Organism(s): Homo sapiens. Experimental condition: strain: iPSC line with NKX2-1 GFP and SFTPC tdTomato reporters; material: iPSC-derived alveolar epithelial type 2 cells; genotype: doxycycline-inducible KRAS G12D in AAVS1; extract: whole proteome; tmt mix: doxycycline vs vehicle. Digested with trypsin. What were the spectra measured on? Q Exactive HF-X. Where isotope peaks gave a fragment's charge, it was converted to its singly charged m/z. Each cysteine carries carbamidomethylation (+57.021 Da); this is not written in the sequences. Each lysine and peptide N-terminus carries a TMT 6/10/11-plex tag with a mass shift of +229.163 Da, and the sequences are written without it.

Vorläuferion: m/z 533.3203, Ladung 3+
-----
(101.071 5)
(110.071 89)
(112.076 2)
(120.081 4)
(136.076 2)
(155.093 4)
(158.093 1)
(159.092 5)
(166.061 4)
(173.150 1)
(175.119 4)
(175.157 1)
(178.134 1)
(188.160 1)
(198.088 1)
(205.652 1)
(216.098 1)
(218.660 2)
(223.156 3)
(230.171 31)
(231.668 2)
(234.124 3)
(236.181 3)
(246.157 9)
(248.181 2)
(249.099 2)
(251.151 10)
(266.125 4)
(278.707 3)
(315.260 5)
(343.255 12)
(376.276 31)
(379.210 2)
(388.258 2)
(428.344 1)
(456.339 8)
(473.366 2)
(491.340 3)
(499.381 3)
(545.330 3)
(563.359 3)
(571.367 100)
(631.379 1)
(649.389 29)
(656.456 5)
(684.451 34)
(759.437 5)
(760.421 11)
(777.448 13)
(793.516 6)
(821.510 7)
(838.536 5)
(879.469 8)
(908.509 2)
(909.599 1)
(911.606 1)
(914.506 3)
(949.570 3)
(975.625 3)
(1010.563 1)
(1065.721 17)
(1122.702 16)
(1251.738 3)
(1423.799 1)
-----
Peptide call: LLDLHQSWK
Match probability: 99%
Monoisotopic mass: 1596.9394 Da; Backbone bonds with an ion: 7 of 8; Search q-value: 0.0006; Protein's organism: Homo sapiens; Measured neutral mass: 1596.939 Da
Peak annotations:
-----
(101.071 5) "Q immonium"
(110.071 89) "H immonium"
(112.076 2) "?"
(120.081 4) "?"
(136.076 2) "?"
(155.093 4) "?"
(158.093 1) "?"
(159.092 5) "W immonium"
(166.061 4) "?"
(173.150 1) "?"
(175.119 4) "?"
(175.157 1) "?"
(178.134 1) "?"
(188.160 1) "?"
(198.088 1) "QS-18 internal"
(205.652 1) "?"
(216.098 1) "QS internal"
(218.660 2) "?"
(223.156 3) "LH-28 internal"
(230.171 31) "intact tag"
(231.668 2) "?"
(234.124 3) "?"
(236.181 3) "?"
(246.157 9) "?"
(248.181 2) "?"
(249.099 2) "?"
(251.151 10) "LH internal"
(266.125 4) "HQ internal"
(278.707 3) "?"
(315.260 5) "a1"
(343.255 12) "b1"
(376.276 31) "y1"
(379.210 2) "LHQ internal"
(388.258 2) "?"
(428.344 1) "a2"
(456.339 8) "b2"
(473.366 2) "?"
(491.340 3) "?"
(499.381 3) "?"
(545.330 3) "y2-17"
(563.359 3) "?"
(571.367 100) "b3"
(631.379 1) "y3-18"
(649.389 29) "y3"
(656.456 5) "a4"
(684.451 34) "b4"
(759.437 5) "y4-18"
(760.421 11) "y4-17"
(777.448 13) "y4"
(793.516 6) "a5"
(821.510 7) "b5"
(838.536 5) "?"
(879.469 8) "?"
(908.509 2) "?"
(909.599 1) "?"
(911.606 1) "?"
(914.506 3) "y5"
(949.570 3) "b6"
(975.625 3) "?"
(1010.563 1) "y6-17"
(1065.721 17) "?"
(1122.702 16) "?"
(1251.738 3) "?"
(1423.799 1) "?"
-----